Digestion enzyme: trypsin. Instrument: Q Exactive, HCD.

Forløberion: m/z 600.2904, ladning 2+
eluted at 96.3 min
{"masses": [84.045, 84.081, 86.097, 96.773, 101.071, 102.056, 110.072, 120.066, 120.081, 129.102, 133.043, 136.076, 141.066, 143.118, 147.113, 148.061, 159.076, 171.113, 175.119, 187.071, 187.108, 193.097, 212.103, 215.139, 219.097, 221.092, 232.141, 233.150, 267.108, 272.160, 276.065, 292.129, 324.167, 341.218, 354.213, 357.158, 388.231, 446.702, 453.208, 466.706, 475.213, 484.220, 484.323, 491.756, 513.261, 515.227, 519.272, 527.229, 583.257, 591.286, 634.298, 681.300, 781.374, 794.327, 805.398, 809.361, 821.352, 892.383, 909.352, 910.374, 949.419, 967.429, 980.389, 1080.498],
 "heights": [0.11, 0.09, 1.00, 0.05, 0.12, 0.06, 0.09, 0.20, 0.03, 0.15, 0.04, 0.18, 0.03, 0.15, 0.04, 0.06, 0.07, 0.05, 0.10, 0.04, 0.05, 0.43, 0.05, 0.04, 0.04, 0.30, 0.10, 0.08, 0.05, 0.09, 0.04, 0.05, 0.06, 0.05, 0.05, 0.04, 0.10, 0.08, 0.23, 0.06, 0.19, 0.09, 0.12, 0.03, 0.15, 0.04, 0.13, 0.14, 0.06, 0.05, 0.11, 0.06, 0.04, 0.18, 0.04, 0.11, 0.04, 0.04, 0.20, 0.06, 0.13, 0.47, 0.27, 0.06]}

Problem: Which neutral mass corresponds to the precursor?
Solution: That works out to 1198.566 Da: (m/z − 1.00728) × 2.

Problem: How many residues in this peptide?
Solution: It contains 11 residues.

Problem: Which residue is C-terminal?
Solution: T, that is, threonine.

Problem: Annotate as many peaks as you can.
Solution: 120.066: y1+ +T, 233.150: y2+ +I, 519.272: y5+ +QTG, 187.108: b2+ +SV, 324.167: b3+ +H, 453.208: b4+ +E, 681.300: b6+ +PM, 809.361: b7+ +Q, 967.429: b9+ +TG, 484.220: b9++, 102.056: y1-H2O+, 215.139: y2-H2O+, 272.160: y3-H2O+, 446.702: b8-H2O++, 949.419: b9-H2O+, 475.213: b9-H2O++, 591.286: prec-H2O++, 141.066: int(TG-H2O), 143.118: int(GI-CO), 159.076: int(TG), 171.113: int(GI), 267.108: int(HE), 357.158: int(PMQ), 515.227: int(PMQTG), 84.045: imm(E-H2O), 86.097: imm(L/I), 101.071: imm(Q), 110.072: imm(H)

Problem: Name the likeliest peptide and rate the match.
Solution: SVHEPMQTGIT
Match probability: 99%